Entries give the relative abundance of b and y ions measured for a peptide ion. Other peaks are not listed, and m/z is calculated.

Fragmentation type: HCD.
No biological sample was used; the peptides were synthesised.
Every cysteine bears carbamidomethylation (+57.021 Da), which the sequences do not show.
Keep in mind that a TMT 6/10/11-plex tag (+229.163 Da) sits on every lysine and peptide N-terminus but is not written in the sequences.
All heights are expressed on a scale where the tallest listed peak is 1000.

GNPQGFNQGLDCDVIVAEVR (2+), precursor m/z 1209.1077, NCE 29
175.119 / 370 [y1]; 274.187 / 660 [y2];
287.192 / 190 [b1]; 401.235 / 1000 [b2];
403.230 / 140 [y3]; 474.267 / 280 [y4];
498.287 / 100 [b3]; 573.336 / 270 [y5];
626.346 / 510 [b4]; 683.367 / 180 [b5];
686.420 / 230 [y6]; 785.488 / 840 [y7];
830.436 / 410 [b6]; 900.515 / 70 [y8];
944.479 / 300 [b7]; 1008.994 / 250 [y18²⁺];
1060.546 / 870 [y9]; 1072.537 / 260 [b8];
1129.559 / 110 [b9]; 1175.573 / 210 [y10];
1242.643 / 160 [b10]; 1288.657 / 50 [y11];
1345.678 / 310 [y12]; 1357.670 / 550 [b11];
1473.737 / 120 [y13]; 1517.700 / 40 [b12];
1587.780 / 200 [y14]; 1632.727 / 310 [b13];
1731.796 / 90 [b14]; 1734.848 / 80 [y15];
1791.869 / 210 [y16]; 1844.880 / 90 [b15];
1919.928 / 40 [y17]; 1943.948 / 70 [b16]

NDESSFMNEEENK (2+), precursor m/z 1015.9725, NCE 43
344.213 / 340 [b1]; 376.276 / 320 [y1];
459.240 / 1000 [b2]; 490.319 / 290 [y2];
588.283 / 390 [b3]; 619.361 / 150 [y3];
675.315 / 250 [b4]; 748.404 / 120 [y4];
762.347 / 310 [b5]; 877.446 / 60 [y5];
909.415 / 210 [b6]; 991.489 / 40 [y6];
1040.456 / 90 [b7]; 1122.530 / 30 [y7];
1154.499 / 80 [b8]; 1269.598 / 20 [y8];
1283.541 / 40 [b9]; 1356.630 / 20 [y9]

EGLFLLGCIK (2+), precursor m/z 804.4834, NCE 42
359.213 / 490 [b1]; 376.276 / 680 [y1];
416.234 / 710 [b2]; 489.360 / 240 [y2];
529.318 / 860 [b3]; 649.390 / 290 [y3];
676.387 / 1000 [b4]; 706.412 / 550 [y4];
789.471 / 560 [b5]; 819.496 / 330 [y5];
902.555 / 180 [b6]; 932.580 / 120 [y6];
959.576 / 100 [b7]; 1079.648 / 70 [y7];
1119.607 / 80 [b8]; 1249.754 / 30 [y9]

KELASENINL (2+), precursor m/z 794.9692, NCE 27
246.145 / 110 [y2]; 359.229 / 30 [y3];
473.272 / 10 [y4]; 494.316 / 30 [b5²⁺];
558.837 / 150 [b6²⁺]; 587.428 / 20 [b1];
615.858 / 750 [b7²⁺]; 672.400 / 1000 [b8²⁺];
716.471 / 30 [b2]; 729.422 / 760 [b9²⁺];
829.555 / 30 [b3]; 900.592 / 40 [b4];
987.624 / 20 [b5]; 1116.667 / 40 [b6];
1230.709 / 60 [b7]; 1343.793 / 50 [b8]

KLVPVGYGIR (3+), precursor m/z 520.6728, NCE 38
175.119 / 340 [y1]; 288.203 / 10 [y2];
294.218 / 530 [b1²⁺]; 345.224 / 30 [y3];
350.760 / 1000 [b2²⁺]; 381.219 / 30 [y7²⁺];
400.294 / 890 [b3²⁺]; 448.820 / 40 [b4²⁺];
498.355 / 90 [b5²⁺]; 508.288 / 30 [y4];
526.865 / 220 [b6²⁺]; 565.309 / 200 [y5];
587.428 / 110 [b1]; 608.397 / 60 [b7²⁺];
636.908 / 130 [b8²⁺]; 664.378 / 100 [y6];
700.512 / 90 [b2]; 761.430 / 830 [y7];
799.581 / 70 [b3]; 860.499 / 70 [y8];
973.583 / 60 [y9]; 1052.723 / 20 [b6]

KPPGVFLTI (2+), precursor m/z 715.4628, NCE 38
132.102 / 30 [y1]; 233.150 / 160 [y2];
419.781 / 180 [b4²⁺]; 469.315 / 530 [b5²⁺];
542.850 / 1000 [b6²⁺]; 587.428 / 510 [b1];
599.392 / 430 [b7²⁺]; 649.915 / 130 [b8²⁺];
746.445 / 10 [y7]; 838.555 / 30 [b4];
843.497 / 140 [y8]; 937.624 / 80 [b5];
1084.692 / 60 [b6]; 1197.776 / 20 [b7]

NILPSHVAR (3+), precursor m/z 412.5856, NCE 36
175.119 / 200 [y1]; 241.645 / 140 [y4²⁺];
246.156 / 120 [y2]; 285.161 / 40 [y5²⁺];
333.688 / 50 [y6²⁺]; 344.213 / 1000 [b1];
345.224 / 320 [y3]; 457.297 / 1000 [b2];
482.283 / 190 [y4]; 569.315 / 240 [y5];
570.381 / 250 [b3]; 666.368 / 480 [y6];
754.466 / 50 [b5]; 779.452 / 10 [y7]

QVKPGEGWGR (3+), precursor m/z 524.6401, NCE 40
175.119 / 1000 [y1]; 232.140 / 100 [y2];
358.229 / 570 [b1]; 379.683 / 20 [y7²⁺];
407.781 / 500 [b3²⁺]; 418.220 / 40 [y3];
456.308 / 40 [b4²⁺]; 457.297 / 250 [b2];
475.241 / 450 [y4]; 484.818 / 70 [b5²⁺];
549.340 / 370 [b6²⁺]; 558.312 / 230 [y8²⁺];
577.850 / 420 [b7²⁺]; 604.284 / 50 [y5];
607.846 / 550 [y9²⁺]; 661.305 / 110 [y6];
670.890 / 70 [b8²⁺]; 699.401 / 320 [b9²⁺];
758.358 / 900 [y7]; 814.555 / 30 [b3];
1115.616 / 50 [y8]; 1214.684 / 90 [y9]

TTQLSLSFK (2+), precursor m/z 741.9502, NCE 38
331.218 / 710 [b1]; 376.276 / 790 [y1];
432.266 / 480 [b2]; 523.344 / 590 [y2];
560.324 / 1000 [b3]; 610.376 / 950 [y3];
673.408 / 670 [b4]; 723.460 / 440 [y4];
760.440 / 680 [b5]; 810.492 / 850 [y5];
873.524 / 350 [b6]; 923.576 / 370 [y6];
960.556 / 330 [b7]; 1051.635 / 170 [y7];
1107.625 / 90 [b8]; 1152.683 / 280 [y8]

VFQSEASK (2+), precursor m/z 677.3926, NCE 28
329.239 / 1000 [b1]; 376.276 / 220 [y1];
463.308 / 250 [y2]; 476.307 / 420 [b2];
513.277 / 30 [y7²⁺]; 534.345 / 390 [y3];
604.366 / 410 [b3]; 663.387 / 210 [y4];
691.398 / 160 [b4]; 750.419 / 460 [y5];
820.440 / 300 [b5]; 878.478 / 230 [y6];
891.477 / 150 [b6]; 978.509 / 100 [b7];
1025.547 / 770 [y7]

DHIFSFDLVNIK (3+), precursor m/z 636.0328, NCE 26
298.174 / 20 [b3²⁺]; 302.205 / 10 [y3²⁺];
351.739 / 10 [y4²⁺]; 371.708 / 40 [b4²⁺];
376.276 / 290 [y1]; 415.224 / 60 [b5²⁺];
482.256 / 30 [b2]; 488.758 / 20 [b6²⁺];
489.360 / 160 [y2]; 546.272 / 1000 [b7²⁺];
595.340 / 60 [b3]; 602.814 / 480 [b8²⁺];
603.403 / 470 [y3]; 652.348 / 120 [b9²⁺];
702.471 / 180 [y4]; 709.369 / 140 [b10²⁺];
742.409 / 40 [b4]; 765.911 / 40 [b11²⁺];
815.555 / 40 [y5]; 930.582 / 40 [y6];
976.509 / 10 [b6]; 1091.536 / 60 [b7];
1164.683 / 20 [y8]; 1204.620 / 40 [b8];
1303.688 / 20 [b9]

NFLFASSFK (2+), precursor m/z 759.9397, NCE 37
344.213 / 920 [b1]; 376.276 / 500 [y1];
491.282 / 1000 [b2]; 523.344 / 280 [y2];
604.366 / 840 [b3]; 610.376 / 350 [y3];
697.408 / 540 [y4]; 768.445 / 600 [y5];
822.471 / 340 [b5]; 909.503 / 190 [b6];
915.514 / 630 [y6]; 996.535 / 120 [b7];
1028.598 / 280 [y7]; 1143.604 / 40 [b8];
1175.666 / 150 [y8]

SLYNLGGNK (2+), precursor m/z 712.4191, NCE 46
317.202 / 1000 [b1]; 376.276 / 180 [y1];
430.286 / 500 [b2]; 490.319 / 60 [y2];
547.340 / 80 [y3]; 593.350 / 240 [b3];
604.362 / 170 [y4]; 707.393 / 300 [b4];
717.446 / 60 [y5]; 820.477 / 30 [b5];
831.489 / 30 [y6]; 877.498 / 20 [b6];
994.552 / 10 [y7]